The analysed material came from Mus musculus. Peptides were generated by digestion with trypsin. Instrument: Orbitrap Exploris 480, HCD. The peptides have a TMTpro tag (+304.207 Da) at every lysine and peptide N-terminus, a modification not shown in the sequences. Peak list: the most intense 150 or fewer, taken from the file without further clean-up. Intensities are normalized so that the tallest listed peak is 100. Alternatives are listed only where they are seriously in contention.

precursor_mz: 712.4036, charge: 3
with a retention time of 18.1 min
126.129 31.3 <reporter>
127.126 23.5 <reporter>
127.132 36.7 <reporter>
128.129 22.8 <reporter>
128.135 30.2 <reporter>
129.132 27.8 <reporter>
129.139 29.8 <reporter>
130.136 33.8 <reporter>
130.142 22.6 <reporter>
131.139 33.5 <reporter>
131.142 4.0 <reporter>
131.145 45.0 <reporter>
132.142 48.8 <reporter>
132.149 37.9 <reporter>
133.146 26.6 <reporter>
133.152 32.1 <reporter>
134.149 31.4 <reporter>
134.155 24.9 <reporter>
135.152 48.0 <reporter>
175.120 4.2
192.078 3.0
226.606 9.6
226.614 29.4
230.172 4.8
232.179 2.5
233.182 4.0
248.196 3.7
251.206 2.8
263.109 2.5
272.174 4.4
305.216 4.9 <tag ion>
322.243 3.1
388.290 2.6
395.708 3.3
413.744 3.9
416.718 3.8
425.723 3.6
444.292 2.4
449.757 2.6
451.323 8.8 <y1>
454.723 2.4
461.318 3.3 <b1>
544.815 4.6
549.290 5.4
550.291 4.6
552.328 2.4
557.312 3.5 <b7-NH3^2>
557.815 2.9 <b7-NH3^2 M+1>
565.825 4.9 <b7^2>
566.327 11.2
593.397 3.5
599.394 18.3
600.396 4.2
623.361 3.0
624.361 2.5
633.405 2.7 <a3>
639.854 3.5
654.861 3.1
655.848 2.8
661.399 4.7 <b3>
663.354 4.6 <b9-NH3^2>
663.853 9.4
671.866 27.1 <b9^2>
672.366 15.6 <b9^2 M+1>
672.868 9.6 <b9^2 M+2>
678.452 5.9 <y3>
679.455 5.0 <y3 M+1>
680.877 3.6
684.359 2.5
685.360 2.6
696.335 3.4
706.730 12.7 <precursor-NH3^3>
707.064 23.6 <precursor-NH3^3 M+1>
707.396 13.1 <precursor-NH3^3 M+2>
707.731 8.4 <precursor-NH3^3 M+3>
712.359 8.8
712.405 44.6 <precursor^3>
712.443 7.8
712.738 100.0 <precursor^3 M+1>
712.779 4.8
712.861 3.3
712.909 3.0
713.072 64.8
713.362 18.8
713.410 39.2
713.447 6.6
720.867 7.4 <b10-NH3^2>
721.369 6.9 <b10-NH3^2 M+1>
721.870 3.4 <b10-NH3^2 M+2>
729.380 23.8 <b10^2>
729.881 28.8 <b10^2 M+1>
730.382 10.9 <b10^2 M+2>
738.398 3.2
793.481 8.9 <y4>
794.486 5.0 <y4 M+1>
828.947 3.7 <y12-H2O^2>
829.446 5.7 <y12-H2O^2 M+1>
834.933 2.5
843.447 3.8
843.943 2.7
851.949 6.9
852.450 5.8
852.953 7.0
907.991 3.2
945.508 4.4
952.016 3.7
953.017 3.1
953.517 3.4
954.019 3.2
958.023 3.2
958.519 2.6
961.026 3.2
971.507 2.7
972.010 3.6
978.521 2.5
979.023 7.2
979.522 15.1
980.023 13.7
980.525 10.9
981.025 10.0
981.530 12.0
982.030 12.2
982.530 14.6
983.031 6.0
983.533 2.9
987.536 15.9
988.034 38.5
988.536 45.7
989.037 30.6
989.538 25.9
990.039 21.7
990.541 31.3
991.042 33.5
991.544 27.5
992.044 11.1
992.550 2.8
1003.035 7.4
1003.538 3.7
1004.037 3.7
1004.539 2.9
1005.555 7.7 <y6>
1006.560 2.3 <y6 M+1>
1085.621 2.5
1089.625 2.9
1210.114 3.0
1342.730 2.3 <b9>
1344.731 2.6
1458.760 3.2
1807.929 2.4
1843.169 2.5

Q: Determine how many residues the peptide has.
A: The peptide is 13 residues long.

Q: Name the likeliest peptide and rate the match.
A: RAEQQGRPDDNLK
Reliability: near certain

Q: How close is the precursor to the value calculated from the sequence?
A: Error +7.0 ppm vs. calculated m/z 712.3986.

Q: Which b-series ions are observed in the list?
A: b1, b3, b7, b9 and b10.

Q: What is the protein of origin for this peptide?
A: Adenylate kinase isoenzyme 5 (Ak5, Q920P5), residues 257 to 269.